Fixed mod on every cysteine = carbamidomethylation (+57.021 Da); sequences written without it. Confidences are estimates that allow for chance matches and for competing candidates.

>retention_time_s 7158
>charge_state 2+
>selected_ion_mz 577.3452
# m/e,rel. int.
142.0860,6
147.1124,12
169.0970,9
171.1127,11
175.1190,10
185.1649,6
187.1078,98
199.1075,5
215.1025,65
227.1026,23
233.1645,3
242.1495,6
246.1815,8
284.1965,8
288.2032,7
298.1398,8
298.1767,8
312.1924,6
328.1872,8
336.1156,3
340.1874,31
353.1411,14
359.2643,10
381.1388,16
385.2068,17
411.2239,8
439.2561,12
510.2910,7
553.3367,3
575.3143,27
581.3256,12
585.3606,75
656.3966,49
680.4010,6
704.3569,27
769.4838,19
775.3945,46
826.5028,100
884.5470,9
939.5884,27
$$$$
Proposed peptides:
#1 DVIGLAPEIVK	99%
Modified residues: none; Molecular formula: C53H92N12O16; Theoretical neutral mass: 1152.6754 Da; Bond coverage: 8 of 10; Taxon: Bdellovibrio bacteriovorus; Neutral mass: 1152.676 Da; Order not fixed by the main ion series: D1-V2, P7-E8
Fragment ions: 147.11: y1+ | 169.10: internal AP | 171.11: internal IG | 187.11: a2+ | 199.11: internal PE-CO | 215.10: b2+ | 227.10: internal PE | 242.15: internal GLA | 246.18: y2+ | 284.20: internal IGL | 298.14: internal APE | 328.19: b3+ | 340.19: internal PEI | 359.26: y3+ | 385.21: b4+ | 411.22: internal LAPE | 439.26: internal PEIV | 585.36: y5+ | 656.40: y6+ | 769.48: y7+ | 826.50: y8+ | 939.59: y9+

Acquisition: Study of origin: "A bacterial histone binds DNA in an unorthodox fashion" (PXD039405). Conditions of this sample: organism: Bdellovibrio bacteriovorus; material: cells; extract: whole cell extract; method: Q Exactive, HCD, 120 min gradient. The enzyme used for digestion was trypsin. Fragmentation: HCD.